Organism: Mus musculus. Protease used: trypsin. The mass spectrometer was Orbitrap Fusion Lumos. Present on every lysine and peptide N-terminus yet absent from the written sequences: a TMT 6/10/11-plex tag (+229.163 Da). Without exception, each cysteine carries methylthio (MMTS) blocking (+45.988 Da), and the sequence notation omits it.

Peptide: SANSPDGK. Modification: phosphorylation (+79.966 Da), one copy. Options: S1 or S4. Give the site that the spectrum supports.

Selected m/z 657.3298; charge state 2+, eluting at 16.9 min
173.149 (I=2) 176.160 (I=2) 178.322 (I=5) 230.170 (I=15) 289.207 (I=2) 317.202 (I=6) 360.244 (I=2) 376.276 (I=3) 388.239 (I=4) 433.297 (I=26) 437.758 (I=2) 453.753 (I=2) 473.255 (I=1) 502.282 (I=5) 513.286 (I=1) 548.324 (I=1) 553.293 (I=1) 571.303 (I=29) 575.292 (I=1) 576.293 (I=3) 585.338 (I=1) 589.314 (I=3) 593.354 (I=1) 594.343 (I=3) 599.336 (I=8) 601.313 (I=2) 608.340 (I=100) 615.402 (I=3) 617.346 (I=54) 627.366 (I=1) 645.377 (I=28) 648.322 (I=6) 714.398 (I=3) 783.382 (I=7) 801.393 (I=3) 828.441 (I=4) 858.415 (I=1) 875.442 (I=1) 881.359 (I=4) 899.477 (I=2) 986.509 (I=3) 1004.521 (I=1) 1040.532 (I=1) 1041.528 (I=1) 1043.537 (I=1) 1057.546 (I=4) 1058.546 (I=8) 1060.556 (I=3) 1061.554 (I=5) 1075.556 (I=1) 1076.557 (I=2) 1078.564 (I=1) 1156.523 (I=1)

The fragment evidence, b1 at 317.202, b2 at 388.239 and b3 at 502.282, agrees with S4 but not with S1. The modified site is S4, giving SANS[Phospho]PDGK.

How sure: high, 99%
Marked peaks:
* 230.170 = tag ion
* 289.207 = a1
* 317.202 = b1
* 360.244 = a2
* 376.276 = y1
* 388.239 = b2
* 433.297 = y2
* 502.282 = b3
* 548.324 = y3
* 571.303 = b4-H3PO4
* 608.340 = prec-H3PO4 2+
* 627.366 = y4-H2O
* 645.377 = y4
* 648.322 = prec-H2O 2+
* 714.398 = y5-H3PO4
* 783.382 = b6-H3PO4
* 828.441 = y6-H3PO4
* 881.359 = b6
* 899.477 = y7-H3PO4